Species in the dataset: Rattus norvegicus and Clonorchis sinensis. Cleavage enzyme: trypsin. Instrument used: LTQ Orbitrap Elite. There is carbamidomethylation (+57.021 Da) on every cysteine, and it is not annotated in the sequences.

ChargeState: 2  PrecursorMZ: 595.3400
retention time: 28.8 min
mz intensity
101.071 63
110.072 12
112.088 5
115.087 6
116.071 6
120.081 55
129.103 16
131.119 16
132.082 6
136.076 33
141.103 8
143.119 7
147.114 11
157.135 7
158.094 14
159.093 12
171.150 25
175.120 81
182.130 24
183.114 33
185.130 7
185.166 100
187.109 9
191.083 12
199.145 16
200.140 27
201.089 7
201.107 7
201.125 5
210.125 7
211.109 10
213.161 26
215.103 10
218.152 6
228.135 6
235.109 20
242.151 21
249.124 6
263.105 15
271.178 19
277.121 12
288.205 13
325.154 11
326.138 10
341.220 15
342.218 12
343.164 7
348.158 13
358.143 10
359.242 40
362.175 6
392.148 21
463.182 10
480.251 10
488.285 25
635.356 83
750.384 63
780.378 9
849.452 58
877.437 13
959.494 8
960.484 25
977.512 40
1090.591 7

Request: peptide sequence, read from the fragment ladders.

The precursor at m/z 595.3400, charge 2+, has a neutral mass of 1188.665 Da.

Here is the y series, read from the C-terminus and starting from water plus a proton (19.018):
y1 175.120: +156.102 = R
y2 288.205: +113.085 = L/I
y3 359.242: +71.037 = A
y4 488.285: +129.043 = E
y5 635.356: +147.071 = F
y6 750.384: +115.028 = D
y7 849.452: +99.068 = V
y8 977.512: +128.060 = Q
y9 1090.591: +113.079 = L/I
From: last y ion; to: whole peptide (MH+); difference: 99.08 = V

We read the b series from the N-terminus, starting from a proton (1.007):
b2 213.161: +212.154 = a mass that would fit L/I + V
b3 341.220: +128.059 = Q

Peptide matched to the spectrum: VLQVDFEALR, computed mass 1188.650 Da. Note that the steps do not separate L from I.

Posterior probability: 0.99
Annotated peaks: 101.071 Imm-Q, 112.088 Imm-R-NH3, 120.081 Imm-F, 157.135 internal-AL-CO, 158.094 y1-NH3+, 175.120 y1+, 185.130 internal-AL, 185.166 a2+, 187.109 internal-VD-CO, 200.140 internal-QV-CO, 201.089 internal-EA, 213.161 b2+, 215.103 internal-VD, 228.135 internal-QV, 235.109 internal-DF-CO, 242.151 internal-LQ, 249.124 internal-FE-CO, 263.105 internal-DF, 271.178 y2-NH3+, 277.121 internal-FE, 288.205 y2+, 341.220 b3+, 342.218 y3-NH3+, 343.164 internal-QVD, 348.158 internal-FEA, 359.242 y3+, 362.175 internal-VDF, 392.148 internal-DFE, 463.182 internal-DFEA, 480.251 y8-H2O++, 488.285 y4+, 635.356 y5+, 750.384 y6+, 849.452 y7+, 959.494 y8-H2O+, 960.484 y8-NH3+, 977.512 y8+, 1090.591 y9+